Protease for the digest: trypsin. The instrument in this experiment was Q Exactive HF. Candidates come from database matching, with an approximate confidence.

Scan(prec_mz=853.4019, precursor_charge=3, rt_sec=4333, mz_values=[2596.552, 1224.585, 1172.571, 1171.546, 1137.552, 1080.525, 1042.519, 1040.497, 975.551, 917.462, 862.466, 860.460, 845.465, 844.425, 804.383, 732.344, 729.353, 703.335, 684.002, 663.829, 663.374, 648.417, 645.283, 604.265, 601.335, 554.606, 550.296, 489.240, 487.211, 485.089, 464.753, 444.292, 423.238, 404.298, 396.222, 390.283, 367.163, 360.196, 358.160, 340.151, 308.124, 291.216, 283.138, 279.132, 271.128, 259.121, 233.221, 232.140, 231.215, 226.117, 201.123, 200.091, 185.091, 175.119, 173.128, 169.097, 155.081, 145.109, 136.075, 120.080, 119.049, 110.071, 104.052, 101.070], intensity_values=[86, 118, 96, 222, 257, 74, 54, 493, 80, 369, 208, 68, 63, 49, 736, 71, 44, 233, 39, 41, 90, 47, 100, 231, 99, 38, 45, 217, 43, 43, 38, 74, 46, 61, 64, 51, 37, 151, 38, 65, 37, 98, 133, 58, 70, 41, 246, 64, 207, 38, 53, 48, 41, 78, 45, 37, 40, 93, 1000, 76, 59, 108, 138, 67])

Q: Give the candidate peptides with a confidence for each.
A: LPGQPAVDFDMYSGYITVDEGAGR
Confidence: near certain

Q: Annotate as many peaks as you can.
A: imm(Y) at 136.075 | y8 at 804.383 | b10 at 1040.497 | y9 at 917.462 | y11 at 1137.552 | y7 at 703.335 | y6 at 604.265 | b11 at 1171.546 | y5 at 489.240 | y4 at 360.196 | imm(M) at 104.052 | internal-PGQ at 283.138 | y12 at 1224.585 | internal-PAVDFD at 645.283 | b7 at 663.374 | y1 at 175.119 | imm(F) at 120.080 | y10 at 1080.525 | imm(Q) at 101.070 | y2 at 232.140 | b4 at 396.222 | internal-TV at 201.123 | internal-PGQPAV at 550.296 | internal-TV-CO at 173.128 | internal-PG at 155.081 | internal-QP at 226.117 | internal-YSG at 308.124 | internal-PA at 169.097

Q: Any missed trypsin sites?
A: No.

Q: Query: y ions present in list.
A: y1, y2, y4, y5, y6, y7, y8, y9, y10, y11 and y12.

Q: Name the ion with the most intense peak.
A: That peak, m/z 136.075, is imm(Y): the immonium ion of tyrosine.

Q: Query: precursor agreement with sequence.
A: The theoretical m/z is 853.4004, which gives an error of +1.7 ppm.